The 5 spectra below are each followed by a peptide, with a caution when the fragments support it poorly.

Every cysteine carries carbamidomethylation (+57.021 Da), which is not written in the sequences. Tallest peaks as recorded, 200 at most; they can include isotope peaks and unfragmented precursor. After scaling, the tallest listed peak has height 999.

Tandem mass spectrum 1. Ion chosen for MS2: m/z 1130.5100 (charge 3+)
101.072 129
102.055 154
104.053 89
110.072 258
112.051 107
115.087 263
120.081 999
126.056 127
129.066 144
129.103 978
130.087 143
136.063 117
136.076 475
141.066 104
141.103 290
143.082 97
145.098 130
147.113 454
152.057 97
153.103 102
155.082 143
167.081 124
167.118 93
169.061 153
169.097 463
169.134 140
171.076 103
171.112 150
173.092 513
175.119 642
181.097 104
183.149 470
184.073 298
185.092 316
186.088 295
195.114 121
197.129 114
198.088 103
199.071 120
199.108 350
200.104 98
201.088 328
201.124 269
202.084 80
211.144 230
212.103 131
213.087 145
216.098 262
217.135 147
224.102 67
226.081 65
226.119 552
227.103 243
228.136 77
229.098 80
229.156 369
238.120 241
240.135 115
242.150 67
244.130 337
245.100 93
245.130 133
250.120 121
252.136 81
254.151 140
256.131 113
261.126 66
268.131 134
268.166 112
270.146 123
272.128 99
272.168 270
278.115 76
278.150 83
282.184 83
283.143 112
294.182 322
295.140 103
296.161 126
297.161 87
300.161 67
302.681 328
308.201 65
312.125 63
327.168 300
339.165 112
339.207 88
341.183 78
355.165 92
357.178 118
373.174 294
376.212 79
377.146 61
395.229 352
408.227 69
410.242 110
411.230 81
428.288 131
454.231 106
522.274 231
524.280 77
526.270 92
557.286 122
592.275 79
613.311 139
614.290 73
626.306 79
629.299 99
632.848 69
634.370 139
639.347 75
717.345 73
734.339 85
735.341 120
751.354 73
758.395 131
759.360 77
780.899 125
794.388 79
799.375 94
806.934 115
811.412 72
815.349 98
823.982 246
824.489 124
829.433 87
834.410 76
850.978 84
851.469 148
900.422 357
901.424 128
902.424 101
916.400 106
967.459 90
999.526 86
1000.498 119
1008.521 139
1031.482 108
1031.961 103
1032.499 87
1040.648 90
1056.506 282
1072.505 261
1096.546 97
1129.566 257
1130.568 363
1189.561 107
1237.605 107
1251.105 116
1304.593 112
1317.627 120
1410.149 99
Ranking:
1. TAAEVADSAALLDEGTPEDRVSDEEAGKT[Phospho]GFR selected as M+2 | 50%
2. TAAEVADSAALLDEGT[Phospho]PEDRVSDEEAGKTGFR selected as M+2 | 20%
3. TAAEVADSAALLDEGTPEDRVS[Phospho]DEEAGKTGFR selected as M+2 | 15%
The site of the modification is ambiguous.
Source protein: AMP-activated protein kinase glycogen-binding domain-containing protein (NCU06247, Q7SBR0)
Protein's organism: Neurospora crassa
Precursor neutral mass: 3388.508 Da (M+2 peak)
Marked peaks, assuming the first:
- imm E, 102.055
- imm F, 120.081
- a2, 145.098
- b2-H2O, 155.082
- b2, 173.092
- y1, 175.119
- b3-H2O, 226.119
- int. GTP-H2O, 238.120
- b3, 244.130
- int. GTP, 256.131
- b4-H2O, 355.165
- b4, 373.174
- b5-H2O, 454.231
- y14-NH3++, 815.349
- b11, 1000.498
- y19-H3PO4++, 1031.482
- b21++, 1056.506
- y23-H3PO4++, 1237.605

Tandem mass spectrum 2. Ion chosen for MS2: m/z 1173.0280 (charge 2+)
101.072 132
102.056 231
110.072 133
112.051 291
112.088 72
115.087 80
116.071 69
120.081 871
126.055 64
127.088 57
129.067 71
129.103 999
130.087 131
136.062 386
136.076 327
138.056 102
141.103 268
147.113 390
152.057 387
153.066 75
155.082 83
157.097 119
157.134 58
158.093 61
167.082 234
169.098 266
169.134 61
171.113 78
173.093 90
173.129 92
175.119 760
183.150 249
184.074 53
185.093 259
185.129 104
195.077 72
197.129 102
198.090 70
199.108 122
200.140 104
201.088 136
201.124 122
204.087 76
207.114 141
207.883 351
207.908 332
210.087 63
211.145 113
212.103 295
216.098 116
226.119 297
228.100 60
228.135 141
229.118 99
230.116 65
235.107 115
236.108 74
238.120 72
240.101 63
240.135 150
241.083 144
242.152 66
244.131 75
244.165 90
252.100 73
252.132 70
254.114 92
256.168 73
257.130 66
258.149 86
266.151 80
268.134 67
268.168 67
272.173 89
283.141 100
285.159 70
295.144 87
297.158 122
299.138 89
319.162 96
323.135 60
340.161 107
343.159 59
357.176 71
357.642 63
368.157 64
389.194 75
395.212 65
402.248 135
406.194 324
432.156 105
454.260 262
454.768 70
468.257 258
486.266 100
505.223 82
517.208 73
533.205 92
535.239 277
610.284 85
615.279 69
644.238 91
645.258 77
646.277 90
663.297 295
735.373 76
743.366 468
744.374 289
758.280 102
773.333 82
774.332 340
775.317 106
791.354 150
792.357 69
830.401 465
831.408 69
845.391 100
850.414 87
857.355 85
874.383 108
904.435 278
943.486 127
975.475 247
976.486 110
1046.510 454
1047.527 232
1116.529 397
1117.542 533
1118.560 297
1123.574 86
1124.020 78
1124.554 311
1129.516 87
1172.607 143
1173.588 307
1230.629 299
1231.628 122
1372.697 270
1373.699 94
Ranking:
1. S[Phospho]M[Oxidation]TNTGANVAALAAALQQESGDK selected as M+1 | 70%
2. SM[Oxidation]TNT[Phospho]GANVAALAAALQQESGDK selected as M+1 | 15%
3. SM[Oxidation]T[Phospho]NTGANVAALAAALQQESGDK selected as M+1 | 10%
The site of the modification is ambiguous.
Source protein: C2H2-type domain-containing protein (NCU00073, Q7RX77)
Protein's organism: Neurospora crassa
Precursor neutral mass: 2344.041 Da (M+1 peak)
Marked peaks, assuming the first:
- imm Q, 101.072
- imm E, 102.056
- y1-H2O, 129.103
- y1-NH3, 130.087
- y1, 147.113
- int. TGA-H2O, 212.103
- int. TGA, 230.116
- int. VAA, 242.152
- y2-H2O, 244.131
- int. AAL, 256.168
- y3, 319.162
- y4, 406.194
- b4-H3PO4, 432.156
- b5-H3PO4, 533.205
- y5, 535.239
- y6-NH3, 646.277
- y6, 663.297
- y7-H2O, 773.333
- y7-NH3, 774.332
- b8-H3PO4, 775.317
- y7, 791.354
- y7 13C, 792.357
- b9-H3PO4, 874.383
- y8, 904.435
- y9, 975.475
- y9 13C, 976.486
- y10, 1046.510
- y11, 1117.542
- b12-H3PO4, 1129.516
- y12, 1230.629
- y12 13C, 1231.628
- y14, 1372.697
- y14 13C, 1373.699

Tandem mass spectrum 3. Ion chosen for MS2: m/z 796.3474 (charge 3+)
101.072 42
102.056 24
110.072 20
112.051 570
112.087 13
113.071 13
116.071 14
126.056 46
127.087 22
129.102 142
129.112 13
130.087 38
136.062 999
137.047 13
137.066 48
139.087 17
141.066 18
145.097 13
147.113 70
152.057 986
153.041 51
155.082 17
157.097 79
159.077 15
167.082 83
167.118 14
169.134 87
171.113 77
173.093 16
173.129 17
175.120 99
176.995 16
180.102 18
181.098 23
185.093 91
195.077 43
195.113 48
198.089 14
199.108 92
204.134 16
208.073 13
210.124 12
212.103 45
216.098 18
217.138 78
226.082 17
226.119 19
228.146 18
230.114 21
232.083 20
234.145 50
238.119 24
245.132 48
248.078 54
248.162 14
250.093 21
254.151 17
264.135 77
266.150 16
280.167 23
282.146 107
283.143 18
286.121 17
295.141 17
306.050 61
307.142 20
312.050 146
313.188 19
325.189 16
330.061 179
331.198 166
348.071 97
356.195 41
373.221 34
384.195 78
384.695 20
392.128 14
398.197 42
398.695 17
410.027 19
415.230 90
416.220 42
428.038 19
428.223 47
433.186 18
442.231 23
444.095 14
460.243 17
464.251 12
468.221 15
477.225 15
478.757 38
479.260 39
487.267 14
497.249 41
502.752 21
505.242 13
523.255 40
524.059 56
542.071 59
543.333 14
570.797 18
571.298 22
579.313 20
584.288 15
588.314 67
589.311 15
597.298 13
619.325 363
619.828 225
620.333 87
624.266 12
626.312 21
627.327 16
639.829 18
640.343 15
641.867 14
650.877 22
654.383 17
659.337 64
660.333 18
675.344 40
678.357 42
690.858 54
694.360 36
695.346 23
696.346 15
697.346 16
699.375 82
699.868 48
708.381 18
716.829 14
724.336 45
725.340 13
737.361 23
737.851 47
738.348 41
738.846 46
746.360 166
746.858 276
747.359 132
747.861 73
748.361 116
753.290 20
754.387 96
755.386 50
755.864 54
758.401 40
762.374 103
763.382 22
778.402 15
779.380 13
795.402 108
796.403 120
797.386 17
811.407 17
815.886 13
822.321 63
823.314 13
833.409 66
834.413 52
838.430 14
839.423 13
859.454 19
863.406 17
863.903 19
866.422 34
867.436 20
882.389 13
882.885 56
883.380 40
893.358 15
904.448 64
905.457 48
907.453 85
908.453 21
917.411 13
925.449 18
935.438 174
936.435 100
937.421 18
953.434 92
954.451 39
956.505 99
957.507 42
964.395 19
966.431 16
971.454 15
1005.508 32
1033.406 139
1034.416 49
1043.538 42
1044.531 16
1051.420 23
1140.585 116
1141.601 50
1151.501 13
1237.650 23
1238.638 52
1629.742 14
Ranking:
1. ARAES[Phospho]SAS[Phospho]AASPPSPTVAQEPSK selected as M+1 | 40%
2. ARAES[Phospho]SASAAS[Phospho]PPSPTVAQEPSK selected as M+1 | 25%
3. ARAESS[Phospho]AS[Phospho]AASPPSPTVAQEPSK selected as M+1 | 20%
4. ARAESS[Phospho]ASAAS[Phospho]PPSPTVAQEPSK selected as M+1 | 10%
The site of the modification is ambiguous.
Source protein: Vacuolar membrane protease (9G6.250, Q1K7M0)
Protein's organism: Neurospora crassa
Precursor neutral mass: 2386.020 Da (M+1 peak)
Marked peaks, assuming the first:
- imm Q, 101.072
- imm E, 102.056
- imm R-NH3, 112.087
- y1-H2O, 129.102
- imm R, 129.112
- y1-NH3, 130.087
- y1, 147.113
- y3-H2O++, 157.097
- b2, 228.146
- y2, 234.145
- y3-H2O, 313.188
- y3, 331.198
- b4, 428.223
- y4-H2O, 442.231
- y4, 460.243
- y9++, 478.757
- y9++ 13C, 479.260
- b5-H3PO4, 497.249
- y11++, 570.797
- y11++ 13C, 571.298
- y12++, 619.325
- y12++ 13C, 619.828
- y12++ 13C2, 620.333
- y6, 659.337
- b7, 753.290
- y7, 758.401
- b8-H3PO4, 822.321
- y8, 859.454
- b9-H3PO4, 893.358
- y9, 956.505
- y9 13C, 957.507
- b10-H3PO4, 964.395
- y10, 1043.538
- b11-H3PO4, 1051.420
- y11, 1140.585
- y12, 1237.650
- b17-H3PO4, 1629.742

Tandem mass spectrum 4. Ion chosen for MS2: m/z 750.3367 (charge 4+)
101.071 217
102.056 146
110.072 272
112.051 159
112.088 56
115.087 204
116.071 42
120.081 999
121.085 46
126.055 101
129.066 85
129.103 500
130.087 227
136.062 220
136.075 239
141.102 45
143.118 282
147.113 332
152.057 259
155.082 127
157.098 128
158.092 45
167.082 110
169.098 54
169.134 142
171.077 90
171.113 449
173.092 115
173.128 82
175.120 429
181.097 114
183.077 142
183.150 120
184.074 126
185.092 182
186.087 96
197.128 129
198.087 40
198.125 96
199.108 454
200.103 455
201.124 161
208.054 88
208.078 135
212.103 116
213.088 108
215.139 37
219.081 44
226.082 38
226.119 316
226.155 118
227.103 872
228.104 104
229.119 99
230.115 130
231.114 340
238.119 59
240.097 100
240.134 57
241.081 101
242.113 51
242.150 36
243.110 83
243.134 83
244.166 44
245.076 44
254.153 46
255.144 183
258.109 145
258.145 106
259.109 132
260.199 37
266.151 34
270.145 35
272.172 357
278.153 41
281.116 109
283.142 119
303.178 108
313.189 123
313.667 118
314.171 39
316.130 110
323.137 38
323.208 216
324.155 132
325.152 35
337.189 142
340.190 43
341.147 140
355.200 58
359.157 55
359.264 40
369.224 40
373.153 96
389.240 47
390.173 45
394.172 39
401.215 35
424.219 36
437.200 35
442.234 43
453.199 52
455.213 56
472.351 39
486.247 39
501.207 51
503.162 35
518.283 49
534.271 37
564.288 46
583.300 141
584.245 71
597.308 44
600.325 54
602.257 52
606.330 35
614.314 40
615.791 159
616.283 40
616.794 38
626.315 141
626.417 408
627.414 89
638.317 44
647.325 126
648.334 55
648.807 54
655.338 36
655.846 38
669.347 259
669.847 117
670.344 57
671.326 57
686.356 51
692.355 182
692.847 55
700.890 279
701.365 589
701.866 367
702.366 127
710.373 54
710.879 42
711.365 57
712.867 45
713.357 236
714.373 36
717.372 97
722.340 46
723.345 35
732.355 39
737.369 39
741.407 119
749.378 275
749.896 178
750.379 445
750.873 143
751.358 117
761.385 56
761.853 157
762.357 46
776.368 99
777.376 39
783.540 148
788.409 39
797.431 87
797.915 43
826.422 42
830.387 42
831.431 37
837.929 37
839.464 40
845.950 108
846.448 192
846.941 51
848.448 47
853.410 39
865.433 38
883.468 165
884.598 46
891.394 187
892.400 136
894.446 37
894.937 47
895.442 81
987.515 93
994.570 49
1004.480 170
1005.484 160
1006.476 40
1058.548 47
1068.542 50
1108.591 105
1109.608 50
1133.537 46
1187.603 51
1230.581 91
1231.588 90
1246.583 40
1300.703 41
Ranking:
1. S[Phospho]GSSANMYAHSPSLFSPQGQGLSPQEPR selected as M+1 | 15%
2. SGSSANMYAHS[Phospho]PSLFSPQGQGLSPQEPR selected as M+1 | 10%
3. SGSS[Phospho]ANMYAHSPSLFSPQGQGLSPQEPR selected as M+1 | 10%
4. SGS[Phospho]SANMYAHSPSLFSPQGQGLSPQEPR selected as M+1 | 10%
The site of the modification is ambiguous.
Precursor neutral mass: 2997.318 Da (M+1 peak)
Marked peaks, assuming the first:
- imm Q, 101.071
- imm E, 102.056
- imm H, 110.072
- imm R-NH3, 112.088
- imm F, 120.081
- imm F 13C, 121.085
- imm Y, 136.075
- y1-NH3, 158.092
- y1, 175.120
- y2-NH3, 255.144
- y2, 272.172
- y5++, 313.667
- y5++ 13C, 314.171
- y3, 401.215
- y8++, 442.234
- y5, 626.315
- y12-H2O++, 638.317
- y12++, 647.325
- y6, 713.357
- y8, 883.468
- y10, 1068.542
- y21-NH3++, 1133.537

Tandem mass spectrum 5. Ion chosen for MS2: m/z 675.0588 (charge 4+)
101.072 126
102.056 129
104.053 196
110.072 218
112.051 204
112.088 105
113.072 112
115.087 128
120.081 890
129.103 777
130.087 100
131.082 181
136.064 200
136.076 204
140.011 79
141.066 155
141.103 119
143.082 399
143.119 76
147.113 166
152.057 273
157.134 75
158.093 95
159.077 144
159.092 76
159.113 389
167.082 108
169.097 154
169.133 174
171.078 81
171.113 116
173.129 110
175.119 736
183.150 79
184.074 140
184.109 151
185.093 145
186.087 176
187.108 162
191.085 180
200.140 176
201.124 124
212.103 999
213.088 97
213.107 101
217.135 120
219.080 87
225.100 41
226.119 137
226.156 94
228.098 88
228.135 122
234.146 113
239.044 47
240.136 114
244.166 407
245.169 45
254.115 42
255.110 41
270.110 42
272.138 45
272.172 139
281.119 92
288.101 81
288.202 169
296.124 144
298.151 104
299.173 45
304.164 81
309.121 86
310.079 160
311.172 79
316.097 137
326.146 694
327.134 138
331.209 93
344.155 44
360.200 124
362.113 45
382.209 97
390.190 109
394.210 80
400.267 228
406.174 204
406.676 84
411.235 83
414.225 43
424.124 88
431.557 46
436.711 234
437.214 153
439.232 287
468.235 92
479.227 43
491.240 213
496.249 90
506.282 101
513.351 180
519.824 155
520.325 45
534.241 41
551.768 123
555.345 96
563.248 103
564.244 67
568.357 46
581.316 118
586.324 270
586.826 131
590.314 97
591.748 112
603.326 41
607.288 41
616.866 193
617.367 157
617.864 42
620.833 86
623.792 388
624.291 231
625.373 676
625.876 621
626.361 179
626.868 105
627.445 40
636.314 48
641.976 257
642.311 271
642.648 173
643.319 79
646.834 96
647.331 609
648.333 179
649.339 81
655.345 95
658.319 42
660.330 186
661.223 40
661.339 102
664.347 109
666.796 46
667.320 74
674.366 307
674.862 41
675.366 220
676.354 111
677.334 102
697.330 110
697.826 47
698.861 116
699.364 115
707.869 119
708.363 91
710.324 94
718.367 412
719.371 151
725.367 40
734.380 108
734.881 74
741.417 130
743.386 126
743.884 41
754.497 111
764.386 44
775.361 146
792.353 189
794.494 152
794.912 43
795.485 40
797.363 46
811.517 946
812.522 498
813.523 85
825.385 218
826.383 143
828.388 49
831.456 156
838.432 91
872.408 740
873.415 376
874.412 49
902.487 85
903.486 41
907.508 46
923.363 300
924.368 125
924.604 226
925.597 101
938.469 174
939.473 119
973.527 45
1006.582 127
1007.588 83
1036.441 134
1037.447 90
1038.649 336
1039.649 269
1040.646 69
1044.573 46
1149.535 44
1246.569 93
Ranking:
1. SVPSEPS[Phospho]T[Phospho]PVAASNPAAAAIAGVMANR selected as M+1 | 25%
2. SVPSEPST[Phospho]PVAAS[Phospho]NPAAAAIAGVMANR selected as M+1 | 15%
3. SVPS[Phospho]EPST[Phospho]PVAASNPAAAAIAGVMANR selected as M+1 | 15%
4. SVPSEPS[Phospho]TPVAAS[Phospho]NPAAAAIAGVMANR selected as M+1 | 5%
The site of the modification is ambiguous.
Precursor neutral mass: 2696.206 Da (M+1 peak)
Marked peaks, assuming the first:
- imm E, 102.056
- imm M, 104.053
- imm R-NH3, 112.088
- y1-NH3, 158.093
- a2, 159.113
- b2-H2O, 169.097
- y1, 175.119
- b2, 187.108
- y2-NH3, 272.138
- y3, 360.200
- y4, 491.240
- y5, 590.314
- y6, 647.331
- y6 13C, 648.333
- y6 13C2, 649.339
- y14-NH3++, 655.345
- y15-NH3++, 698.861
- y15-NH3++ 13C, 699.364
- y7, 718.367
- y7 13C, 719.371
- y16-NH3++, 734.380
- y16-NH3++ 13C, 734.881
- y8, 831.456
- y9, 902.487
- y9 13C, 903.486
- y10, 973.527
- y11, 1044.573
- y25-H2O++, 1246.569

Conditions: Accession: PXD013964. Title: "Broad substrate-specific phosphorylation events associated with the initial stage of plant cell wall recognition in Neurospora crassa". The sample comes from Neurospora crassa. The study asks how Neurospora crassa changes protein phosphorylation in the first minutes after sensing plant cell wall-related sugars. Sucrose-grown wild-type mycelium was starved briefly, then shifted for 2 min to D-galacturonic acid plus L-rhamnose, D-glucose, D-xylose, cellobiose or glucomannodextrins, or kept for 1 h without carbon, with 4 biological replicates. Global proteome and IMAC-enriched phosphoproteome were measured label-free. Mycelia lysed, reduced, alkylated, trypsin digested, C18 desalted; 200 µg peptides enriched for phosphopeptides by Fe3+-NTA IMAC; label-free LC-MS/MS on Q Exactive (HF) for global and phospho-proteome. The digesting enzyme was trypsin.